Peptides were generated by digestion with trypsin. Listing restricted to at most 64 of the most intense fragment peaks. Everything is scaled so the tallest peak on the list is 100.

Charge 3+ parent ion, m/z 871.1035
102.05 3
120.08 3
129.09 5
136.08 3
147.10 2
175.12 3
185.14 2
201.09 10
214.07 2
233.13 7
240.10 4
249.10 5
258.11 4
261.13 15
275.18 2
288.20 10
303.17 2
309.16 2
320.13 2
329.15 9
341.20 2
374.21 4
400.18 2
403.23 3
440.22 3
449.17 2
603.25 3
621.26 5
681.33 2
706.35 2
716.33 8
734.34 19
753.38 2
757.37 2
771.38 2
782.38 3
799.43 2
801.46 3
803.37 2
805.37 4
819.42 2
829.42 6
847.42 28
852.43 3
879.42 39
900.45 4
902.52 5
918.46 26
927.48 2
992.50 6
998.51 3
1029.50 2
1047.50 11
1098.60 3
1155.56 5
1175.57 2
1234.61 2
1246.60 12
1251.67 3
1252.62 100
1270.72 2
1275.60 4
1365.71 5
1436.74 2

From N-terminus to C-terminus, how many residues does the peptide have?
Peptide length = 23 residues.

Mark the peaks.
136.08: imm. Y, 175.12: y1, 233.13: int. PY-CO, 240.10: int. EQ-H2O, 258.11: int. EQ, 261.13: int. PY, 288.20: y2, 320.13: b3, 329.15: int. AEQ, 374.21: int. IPY, 400.18: int. AEQA, 403.23: y3, 440.22: y7²⁺, 449.17: b4, 603.25: b6-H2O, 621.26: b6, 681.33: y5, 706.35: a7, 716.33: b7-H2O, 734.34: b7, 829.42: b8-H2O, 847.42: b8, 879.42: y7, 900.45: b9-H2O, 918.46: b9, 992.50: y8, 1029.50: b10-H2O, 1047.50: b10, 1155.56: y9, 1175.57: b11, 1234.61: y10-H2O, 1246.60: b12, 1252.62: y10, 1365.71: y11, 1436.74: y12

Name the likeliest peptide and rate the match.
TM[Oxidation]AETALIAEQAIPYIPTYDDLR - very high, 99%

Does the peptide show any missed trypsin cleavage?
None.

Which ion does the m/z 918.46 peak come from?
Ion: b9. m/z: 918.46. Corresponds to the first 9 residues (TMAETALIA), charge 1+.

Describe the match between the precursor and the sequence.
Referenced to the computed m/z of 871.1035, the error is 0.0 ppm.